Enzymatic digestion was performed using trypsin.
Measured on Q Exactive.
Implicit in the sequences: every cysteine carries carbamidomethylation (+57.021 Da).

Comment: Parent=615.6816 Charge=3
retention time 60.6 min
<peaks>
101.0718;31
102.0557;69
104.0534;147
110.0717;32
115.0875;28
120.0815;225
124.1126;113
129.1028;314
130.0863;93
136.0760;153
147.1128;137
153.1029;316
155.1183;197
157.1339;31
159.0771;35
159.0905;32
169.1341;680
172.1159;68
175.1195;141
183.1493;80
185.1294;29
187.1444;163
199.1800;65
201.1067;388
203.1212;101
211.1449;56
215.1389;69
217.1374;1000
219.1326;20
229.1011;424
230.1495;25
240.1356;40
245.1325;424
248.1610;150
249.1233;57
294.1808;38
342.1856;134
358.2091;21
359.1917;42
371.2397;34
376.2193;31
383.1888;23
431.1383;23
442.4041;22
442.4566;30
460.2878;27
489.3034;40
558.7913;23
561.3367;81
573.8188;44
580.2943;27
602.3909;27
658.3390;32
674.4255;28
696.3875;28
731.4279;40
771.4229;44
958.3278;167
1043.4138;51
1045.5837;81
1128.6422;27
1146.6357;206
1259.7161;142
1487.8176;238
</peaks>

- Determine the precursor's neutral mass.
  Mass (neutral) 1844.023 Da, computed as (m/z − 1.00728) × 3.

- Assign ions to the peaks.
  - 101.0718: Imm-Q
- 102.0557: Imm-E
- 104.0534: Imm-M
- 129.1028: y1-18
- 130.0863: y1-17
- 147.1128: y1
- 217.1374: a2
- 230.1495: y2-18
- 245.1325: b2
- 248.1610: y2
- 342.1856: internal MIP
- 358.2091: b3
- 359.1917: y3-17
- 376.2193: y3
- 489.3034: y4
- 573.8188: y10^2+
- 602.3909: y5
- 731.4279: y6
- 1045.5837: y9
- 1128.6422: y10-18
- 1146.6357: y10
- 1259.7161: y11
- 1487.8176: y13

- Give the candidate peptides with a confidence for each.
  IMIPMITGEKELLQTK
Confidence in the match: 0.99

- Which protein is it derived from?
  Phosphoenolpyruvate-protein phosphotransferase (ptsI, A0A0B7GSZ7, Treponema phagedenis), residues 390 to 405.